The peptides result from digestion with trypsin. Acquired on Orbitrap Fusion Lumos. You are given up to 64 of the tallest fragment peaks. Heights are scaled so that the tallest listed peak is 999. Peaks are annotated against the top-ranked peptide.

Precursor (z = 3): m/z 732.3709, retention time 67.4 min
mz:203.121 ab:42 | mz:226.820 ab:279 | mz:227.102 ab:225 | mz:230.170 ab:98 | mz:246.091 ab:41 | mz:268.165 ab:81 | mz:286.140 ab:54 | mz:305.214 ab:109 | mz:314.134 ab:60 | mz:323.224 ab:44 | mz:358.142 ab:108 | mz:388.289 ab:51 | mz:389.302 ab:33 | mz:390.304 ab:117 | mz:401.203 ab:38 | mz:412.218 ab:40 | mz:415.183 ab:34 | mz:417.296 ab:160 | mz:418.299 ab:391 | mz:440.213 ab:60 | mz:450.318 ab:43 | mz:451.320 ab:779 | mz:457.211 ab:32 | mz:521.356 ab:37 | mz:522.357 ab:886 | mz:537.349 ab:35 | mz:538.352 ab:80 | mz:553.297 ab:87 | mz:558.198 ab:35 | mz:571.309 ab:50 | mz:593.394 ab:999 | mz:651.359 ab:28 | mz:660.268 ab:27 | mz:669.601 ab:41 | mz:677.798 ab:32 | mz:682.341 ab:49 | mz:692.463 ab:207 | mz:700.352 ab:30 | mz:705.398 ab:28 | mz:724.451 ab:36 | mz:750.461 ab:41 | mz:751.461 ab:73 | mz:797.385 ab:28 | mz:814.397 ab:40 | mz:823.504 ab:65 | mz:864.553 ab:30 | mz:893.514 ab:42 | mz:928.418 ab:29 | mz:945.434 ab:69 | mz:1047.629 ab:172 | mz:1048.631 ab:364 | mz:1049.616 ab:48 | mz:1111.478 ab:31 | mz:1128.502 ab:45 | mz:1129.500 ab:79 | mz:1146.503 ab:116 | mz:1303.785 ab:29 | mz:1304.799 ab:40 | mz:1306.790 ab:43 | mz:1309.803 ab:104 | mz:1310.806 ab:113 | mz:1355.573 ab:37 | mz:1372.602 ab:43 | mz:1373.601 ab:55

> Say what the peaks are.
451.32 → y1+
522.36 → y2+
593.39 → y3+
692.46 → y4+
823.50 → y5+
401.20 → b4+
571.31 → b6+
700.35 → b7+
814.40 → b8+
945.43 → b9+
1146.50 → b11+
1372.60 → b13+
268.17 → b3-H2O+
440.21 → b5-H2O+
553.30 → b6-H2O+
682.34 → b7-H2O+
1128.50 → b11-H2O+
1355.57 → b13-NH3+
227.10 → int(PE)
246.09 → int(NM)
286.14 → int(IDG)
314.13 → int(SPE)
358.14 → int(PEM)
415.18 → int(DGLE)
457.21 → int(PEMV)
305.21 → tag ion
1373.60 → b13+ 13C

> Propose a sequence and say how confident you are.
#1 ATIDGLENMNSPEMVAAK(tmtpro)	99%

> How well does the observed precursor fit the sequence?
Calculated m/z 732.3718 implies an error of -1.2 ppm.

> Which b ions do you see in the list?
b4, b6, b7, b8, b9, b11 and b13.

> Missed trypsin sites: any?
Zero.

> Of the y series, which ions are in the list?
y1, y2, y3, y4 and y5.